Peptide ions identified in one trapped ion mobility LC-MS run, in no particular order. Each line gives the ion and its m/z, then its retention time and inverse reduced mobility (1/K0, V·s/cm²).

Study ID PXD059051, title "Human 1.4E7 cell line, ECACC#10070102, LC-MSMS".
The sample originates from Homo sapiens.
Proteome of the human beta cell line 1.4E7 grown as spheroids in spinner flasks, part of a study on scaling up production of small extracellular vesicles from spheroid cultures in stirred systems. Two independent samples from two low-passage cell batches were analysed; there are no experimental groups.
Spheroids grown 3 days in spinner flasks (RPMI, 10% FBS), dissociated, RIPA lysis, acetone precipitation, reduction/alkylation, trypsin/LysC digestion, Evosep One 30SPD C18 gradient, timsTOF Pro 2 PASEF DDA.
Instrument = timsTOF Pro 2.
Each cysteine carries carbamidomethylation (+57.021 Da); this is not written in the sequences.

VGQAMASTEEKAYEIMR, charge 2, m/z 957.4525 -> 1/K0 1.181, RT 26.7 min
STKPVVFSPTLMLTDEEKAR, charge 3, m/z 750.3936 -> 1/K0 1.026, RT 32.1 min
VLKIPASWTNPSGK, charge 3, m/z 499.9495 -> 1/K0 0.763, RT 28.1 min
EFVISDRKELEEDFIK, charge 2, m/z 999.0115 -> 1/K0 1.166, RT 31.2 min
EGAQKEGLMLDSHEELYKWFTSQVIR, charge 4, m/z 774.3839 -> 1/K0 0.964, RT 40.2 min
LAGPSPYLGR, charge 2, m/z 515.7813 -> 1/K0 0.825, RT 19.4 min
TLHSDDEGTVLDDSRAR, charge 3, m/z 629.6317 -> 1/K0 0.904, RT 12.1 min
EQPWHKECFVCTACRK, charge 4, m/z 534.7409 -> 1/K0 0.788, RT 14.0 min
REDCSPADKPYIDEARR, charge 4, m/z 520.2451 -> 1/K0 0.788, RT 10.4 min
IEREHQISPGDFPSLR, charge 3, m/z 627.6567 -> 1/K0 0.840, RT 23.5 min
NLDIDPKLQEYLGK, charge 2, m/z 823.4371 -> 1/K0 1.096, RT 33.3 min
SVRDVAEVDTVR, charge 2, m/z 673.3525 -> 1/K0 0.952, RT 13.6 min
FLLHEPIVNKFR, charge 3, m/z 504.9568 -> 1/K0 0.819, RT 27.0 min
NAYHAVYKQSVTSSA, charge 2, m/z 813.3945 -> 1/K0 1.020, RT 11.1 min
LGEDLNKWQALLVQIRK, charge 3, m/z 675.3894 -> 1/K0 0.931, RT 38.6 min
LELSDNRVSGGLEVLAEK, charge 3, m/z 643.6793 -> 1/K0 0.925, RT 31.6 min
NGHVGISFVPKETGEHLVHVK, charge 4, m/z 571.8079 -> 1/K0 0.855, RT 20.5 min
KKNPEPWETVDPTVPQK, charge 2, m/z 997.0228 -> 1/K0 1.140, RT 20.3 min
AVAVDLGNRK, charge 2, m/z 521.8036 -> 1/K0 0.845, RT 11.0 min
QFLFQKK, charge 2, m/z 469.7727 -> 1/K0 0.812, RT 16.8 min
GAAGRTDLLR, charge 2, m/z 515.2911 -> 1/K0 0.854, RT 10.7 min
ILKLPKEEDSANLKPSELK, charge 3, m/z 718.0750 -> 1/K0 0.981, RT 20.6 min
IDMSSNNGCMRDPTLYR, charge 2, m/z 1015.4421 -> 1/K0 1.183, RT 20.6 min
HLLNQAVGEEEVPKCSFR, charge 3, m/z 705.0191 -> 1/K0 0.976, RT 20.6 min